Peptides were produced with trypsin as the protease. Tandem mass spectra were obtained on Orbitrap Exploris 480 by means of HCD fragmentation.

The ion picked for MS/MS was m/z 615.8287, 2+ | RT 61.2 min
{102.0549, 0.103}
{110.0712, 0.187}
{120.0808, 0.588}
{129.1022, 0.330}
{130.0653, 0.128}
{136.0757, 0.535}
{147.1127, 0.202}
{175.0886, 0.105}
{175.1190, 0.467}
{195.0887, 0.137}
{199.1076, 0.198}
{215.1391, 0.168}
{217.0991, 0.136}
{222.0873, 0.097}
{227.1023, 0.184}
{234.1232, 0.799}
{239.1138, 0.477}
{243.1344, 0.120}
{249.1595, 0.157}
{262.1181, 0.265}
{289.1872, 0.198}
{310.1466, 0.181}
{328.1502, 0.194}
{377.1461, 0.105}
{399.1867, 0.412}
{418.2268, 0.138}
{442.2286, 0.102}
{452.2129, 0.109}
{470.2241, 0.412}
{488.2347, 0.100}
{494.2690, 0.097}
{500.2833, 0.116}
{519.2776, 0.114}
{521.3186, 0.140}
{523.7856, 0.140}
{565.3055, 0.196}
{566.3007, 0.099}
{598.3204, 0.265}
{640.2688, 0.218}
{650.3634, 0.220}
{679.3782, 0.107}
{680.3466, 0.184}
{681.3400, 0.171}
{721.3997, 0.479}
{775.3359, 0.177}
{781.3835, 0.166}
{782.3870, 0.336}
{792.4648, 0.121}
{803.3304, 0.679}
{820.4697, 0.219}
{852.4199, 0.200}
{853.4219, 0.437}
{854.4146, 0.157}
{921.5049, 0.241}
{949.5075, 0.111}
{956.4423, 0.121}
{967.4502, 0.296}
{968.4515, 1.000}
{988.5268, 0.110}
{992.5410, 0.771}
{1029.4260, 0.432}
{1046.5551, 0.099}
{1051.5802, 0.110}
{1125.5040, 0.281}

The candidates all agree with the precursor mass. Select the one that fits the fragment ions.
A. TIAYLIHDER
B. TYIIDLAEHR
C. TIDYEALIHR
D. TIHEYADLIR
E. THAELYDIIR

Best fit: E
b and y ions with a match: 3 for A, 2 for B, 3 for C, 3 for D and 7 for E.

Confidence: 99%
Fragment annotation: 992.54 [y8] | 136.08 [imm. Y] | 239.11 [b2] | 175.12 [y1] | 921.50 [y7] | 565.31 [y9++] | 110.07 [imm. H] | 792.46 [y6] | 679.38 [y5] | 102.05 [imm. E]
Probably mixed in: NFDATNYIDR (2+, m/z 614.78): 262.12 [b2] | 377.15 [b3] | 781.38 [y6] | 852.42 [y7] | 967.45 [y8]